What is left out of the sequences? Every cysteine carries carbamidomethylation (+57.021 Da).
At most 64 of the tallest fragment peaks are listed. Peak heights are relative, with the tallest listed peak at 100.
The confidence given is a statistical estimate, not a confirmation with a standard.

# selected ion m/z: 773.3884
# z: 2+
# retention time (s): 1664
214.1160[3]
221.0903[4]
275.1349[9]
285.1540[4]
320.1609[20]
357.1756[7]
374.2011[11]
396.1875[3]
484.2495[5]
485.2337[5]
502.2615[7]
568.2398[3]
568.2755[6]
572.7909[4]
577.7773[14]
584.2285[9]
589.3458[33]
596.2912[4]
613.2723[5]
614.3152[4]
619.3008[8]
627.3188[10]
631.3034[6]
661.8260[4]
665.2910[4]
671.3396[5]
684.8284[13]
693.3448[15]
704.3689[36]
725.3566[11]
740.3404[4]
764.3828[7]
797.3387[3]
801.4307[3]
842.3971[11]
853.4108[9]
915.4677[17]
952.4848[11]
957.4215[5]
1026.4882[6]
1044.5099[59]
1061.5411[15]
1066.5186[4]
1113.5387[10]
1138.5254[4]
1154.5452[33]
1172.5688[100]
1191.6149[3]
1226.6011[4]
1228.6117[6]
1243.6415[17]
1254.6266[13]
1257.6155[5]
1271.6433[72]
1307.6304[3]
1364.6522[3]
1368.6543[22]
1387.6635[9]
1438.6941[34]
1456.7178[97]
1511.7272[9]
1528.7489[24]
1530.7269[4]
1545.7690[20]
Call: GYVLRDPNEQVNAA, 99%
PTMs: none
Chemical formula: C66H104N20O23
Monoisotopic mass: 1544.7583 Da
Mass error: +2.5 ppm
Bonds covered: 12 of 13
Source protein: Cell cycle transcriptional regulator CtrA (ctrA, B8H358)
Residues: 218-231
Observed mass: 1544.762 Da
Order taken from the database: G1-Y2
Assigned peaks: 1172.5688 (b10), 1456.7178 (b13), 1271.6433 (b11), 1044.5099 (b9), 704.3689 (b6), 1438.6941 (b13-H2O), 589.3458 (b5), 1154.5452 (b10-H2O), 1368.6543 (b12-NH3), 320.1609 (b3), 1545.7690 (precursor), 1243.6415 (a11), 915.4677 (b8), 693.3448 (b12^2), 577.7773 (b10-H2O^2), 684.8284 (b12-NH3^2), 374.2011 (y4), 842.3971 (y8), 1113.5387 (y10), 627.3188 (b11-H2O^2), 275.1349 (y3), 357.1756 (y4-NH3), 502.2615 (y5), 764.3828 (precursor-H2O^2), 1026.4882 (b9-H2O), 631.3034 (y6), 568.2755 (int(PNEQV)), 485.2337 (y5-NH3), 957.4215 (y9), 285.1540 (int(VNA)), 221.0903 (b2), 1226.6011 (y11), 801.4307 (b7)

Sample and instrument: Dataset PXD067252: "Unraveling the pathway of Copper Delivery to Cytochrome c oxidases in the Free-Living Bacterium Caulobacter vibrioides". Sample: Caulobacter vibrioides NA1000. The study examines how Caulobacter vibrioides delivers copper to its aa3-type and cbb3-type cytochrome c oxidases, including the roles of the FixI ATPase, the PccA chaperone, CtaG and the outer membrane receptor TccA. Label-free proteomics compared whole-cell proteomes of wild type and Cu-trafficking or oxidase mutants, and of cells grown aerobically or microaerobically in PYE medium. The sample: strain: NA1000; material: whole cells. Cleavage enzyme: trypsin. Measured on timsTOF Pro.